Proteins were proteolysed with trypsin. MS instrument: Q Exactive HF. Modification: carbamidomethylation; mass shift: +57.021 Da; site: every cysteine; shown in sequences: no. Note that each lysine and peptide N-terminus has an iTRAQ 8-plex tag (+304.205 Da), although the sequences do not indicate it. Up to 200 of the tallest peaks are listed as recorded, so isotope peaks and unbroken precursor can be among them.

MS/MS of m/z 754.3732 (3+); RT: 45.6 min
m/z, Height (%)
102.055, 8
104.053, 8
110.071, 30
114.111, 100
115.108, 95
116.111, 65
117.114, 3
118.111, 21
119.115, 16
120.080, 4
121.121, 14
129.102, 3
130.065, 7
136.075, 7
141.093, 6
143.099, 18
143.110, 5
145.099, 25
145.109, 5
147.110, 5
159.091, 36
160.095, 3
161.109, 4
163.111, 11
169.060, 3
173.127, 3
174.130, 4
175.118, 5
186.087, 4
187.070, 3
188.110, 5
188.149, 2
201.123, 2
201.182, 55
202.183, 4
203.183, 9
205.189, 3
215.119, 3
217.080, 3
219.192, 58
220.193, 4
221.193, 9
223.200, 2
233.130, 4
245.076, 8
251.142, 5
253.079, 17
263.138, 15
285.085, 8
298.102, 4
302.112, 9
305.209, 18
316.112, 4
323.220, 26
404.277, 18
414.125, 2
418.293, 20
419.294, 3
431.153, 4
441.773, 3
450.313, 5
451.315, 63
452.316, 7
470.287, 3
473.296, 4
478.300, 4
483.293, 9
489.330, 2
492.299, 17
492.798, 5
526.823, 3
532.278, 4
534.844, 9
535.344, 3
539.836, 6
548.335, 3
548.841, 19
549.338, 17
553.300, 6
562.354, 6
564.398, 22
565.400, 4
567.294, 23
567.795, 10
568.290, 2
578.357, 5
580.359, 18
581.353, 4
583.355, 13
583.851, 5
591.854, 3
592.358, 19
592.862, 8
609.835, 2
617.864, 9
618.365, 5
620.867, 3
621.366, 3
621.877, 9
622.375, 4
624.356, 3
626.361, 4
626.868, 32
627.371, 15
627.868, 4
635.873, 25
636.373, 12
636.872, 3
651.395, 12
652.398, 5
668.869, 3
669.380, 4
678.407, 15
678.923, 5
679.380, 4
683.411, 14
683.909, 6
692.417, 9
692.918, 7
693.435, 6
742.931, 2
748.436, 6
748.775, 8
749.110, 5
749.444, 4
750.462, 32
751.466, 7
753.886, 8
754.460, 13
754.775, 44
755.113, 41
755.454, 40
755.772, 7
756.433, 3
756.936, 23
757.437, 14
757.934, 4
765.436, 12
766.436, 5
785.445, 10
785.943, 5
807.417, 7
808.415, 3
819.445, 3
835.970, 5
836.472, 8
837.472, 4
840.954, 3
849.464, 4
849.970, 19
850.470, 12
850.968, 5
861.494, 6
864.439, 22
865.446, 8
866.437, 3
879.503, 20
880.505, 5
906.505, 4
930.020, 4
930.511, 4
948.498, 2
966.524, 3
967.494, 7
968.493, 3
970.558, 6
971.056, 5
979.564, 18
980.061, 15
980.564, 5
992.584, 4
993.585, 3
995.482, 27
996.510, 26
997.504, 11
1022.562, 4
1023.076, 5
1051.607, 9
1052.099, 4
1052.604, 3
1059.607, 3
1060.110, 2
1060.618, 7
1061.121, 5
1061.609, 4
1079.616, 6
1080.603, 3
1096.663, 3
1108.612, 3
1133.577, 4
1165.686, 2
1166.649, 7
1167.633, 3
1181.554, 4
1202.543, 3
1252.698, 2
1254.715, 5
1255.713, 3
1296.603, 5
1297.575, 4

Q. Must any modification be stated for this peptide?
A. Modifications to report: none.

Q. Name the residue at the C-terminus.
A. K, lysine.

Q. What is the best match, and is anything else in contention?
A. LMEEGMWDEANAEK, 99%

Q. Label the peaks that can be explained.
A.
102.055 E immonium
104.053 M immonium
114.111 reporter
115.108 reporter
116.111 reporter
117.114 reporter
118.111 reporter
119.115 reporter
121.121 reporter
159.091 W immonium
160.095 W immonium isotope
298.102 int EEG-H2O
305.209 whole tag
316.112 int EEG
418.293 b1
419.294 b1 isotope
431.153 int WDE
451.315 y1
452.316 y1 isotope
580.359 y2
651.395 y3
652.398 y3 isotope
765.436 y4
766.436 y4 isotope
807.417 b4
808.415 b4 isotope
819.445 y5-NH3
836.472 y5
837.472 y5 isotope
864.439 b5
865.446 b5 isotope
948.498 y6-NH3
995.482 b6
1181.554 b7

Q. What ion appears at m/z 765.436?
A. The ion at m/z 765.436 is y4, corresponding to the last 4 residues (NAEK), charge 1+.

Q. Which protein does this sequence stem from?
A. Oxysterol-binding protein 1 (C7M84_021838, A0A423S907), residues 213 to 226.

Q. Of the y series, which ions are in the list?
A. y1, y2, y3, y4 and y5.

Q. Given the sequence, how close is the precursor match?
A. Calculated m/z 754.3728 implies an error of +0.5 ppm.